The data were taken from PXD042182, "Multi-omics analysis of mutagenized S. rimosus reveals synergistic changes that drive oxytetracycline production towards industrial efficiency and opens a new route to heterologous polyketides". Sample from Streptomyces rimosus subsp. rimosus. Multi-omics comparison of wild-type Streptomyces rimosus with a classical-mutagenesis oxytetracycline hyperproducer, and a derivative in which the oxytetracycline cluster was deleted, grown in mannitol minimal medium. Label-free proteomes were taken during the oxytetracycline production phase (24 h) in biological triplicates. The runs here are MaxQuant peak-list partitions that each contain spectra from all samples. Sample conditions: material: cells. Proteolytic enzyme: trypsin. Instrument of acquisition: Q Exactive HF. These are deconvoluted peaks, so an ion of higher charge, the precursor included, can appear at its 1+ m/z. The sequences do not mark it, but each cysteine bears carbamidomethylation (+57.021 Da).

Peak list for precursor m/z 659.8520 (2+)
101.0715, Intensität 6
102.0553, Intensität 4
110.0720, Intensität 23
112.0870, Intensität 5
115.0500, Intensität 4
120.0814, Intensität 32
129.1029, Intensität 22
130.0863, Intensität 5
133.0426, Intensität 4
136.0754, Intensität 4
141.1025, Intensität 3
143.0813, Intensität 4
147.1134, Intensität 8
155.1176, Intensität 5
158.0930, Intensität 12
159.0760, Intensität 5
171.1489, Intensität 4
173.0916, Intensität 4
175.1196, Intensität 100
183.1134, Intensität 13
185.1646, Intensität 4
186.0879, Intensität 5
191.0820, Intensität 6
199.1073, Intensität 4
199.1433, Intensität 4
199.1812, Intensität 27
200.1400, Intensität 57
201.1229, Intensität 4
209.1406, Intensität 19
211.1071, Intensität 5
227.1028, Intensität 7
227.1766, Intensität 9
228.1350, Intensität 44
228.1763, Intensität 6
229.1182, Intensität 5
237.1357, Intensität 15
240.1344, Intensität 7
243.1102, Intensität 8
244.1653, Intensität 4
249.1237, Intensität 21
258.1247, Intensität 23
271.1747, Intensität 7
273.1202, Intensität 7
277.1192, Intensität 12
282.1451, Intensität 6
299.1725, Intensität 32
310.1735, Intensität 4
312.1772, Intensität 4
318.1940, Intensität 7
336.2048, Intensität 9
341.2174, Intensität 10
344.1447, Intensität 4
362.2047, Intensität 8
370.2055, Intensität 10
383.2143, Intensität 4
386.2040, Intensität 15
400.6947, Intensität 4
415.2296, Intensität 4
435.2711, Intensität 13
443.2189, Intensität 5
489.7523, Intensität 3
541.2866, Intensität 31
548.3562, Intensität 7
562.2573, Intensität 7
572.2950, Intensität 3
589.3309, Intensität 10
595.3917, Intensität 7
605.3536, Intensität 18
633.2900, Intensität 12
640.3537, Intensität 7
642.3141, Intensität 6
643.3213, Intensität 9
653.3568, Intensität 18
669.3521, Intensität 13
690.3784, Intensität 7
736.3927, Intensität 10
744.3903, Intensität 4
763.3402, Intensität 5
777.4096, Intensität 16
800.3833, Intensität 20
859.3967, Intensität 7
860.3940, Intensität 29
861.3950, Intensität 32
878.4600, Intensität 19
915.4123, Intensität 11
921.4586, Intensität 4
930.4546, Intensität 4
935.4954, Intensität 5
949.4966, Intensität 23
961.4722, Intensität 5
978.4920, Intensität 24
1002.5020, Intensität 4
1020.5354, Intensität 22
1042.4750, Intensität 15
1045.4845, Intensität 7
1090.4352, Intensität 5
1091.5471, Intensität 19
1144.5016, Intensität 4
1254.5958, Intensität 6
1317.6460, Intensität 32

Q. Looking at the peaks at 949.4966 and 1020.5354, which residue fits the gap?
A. Gap of 71.0388 observed, consistent with residue mass 71.0371 for alanine (A).

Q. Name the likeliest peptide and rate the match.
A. NLAAATSTGGLTNK
Match probability: 99%

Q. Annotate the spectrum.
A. 129.1029 [y1-H2O] | 130.0863 [y1-NH3] | 147.1134 [y1] | 200.1400 [a2] | 211.1071 [b2-NH3] | 228.1350 [b2] | 271.1747 [a3] | 282.1451 [b3-NH3] | 299.1725 [b3] | 362.2047 [y3] | 370.2055 [b4] | 386.2040 [GLTN internal] | 589.3309 [y6] | 690.3784 [y7] | 777.4096 [y8] | 878.4600 [y9] | 949.4966 [y10] | 1020.5354 [y11]

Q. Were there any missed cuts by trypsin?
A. There are none.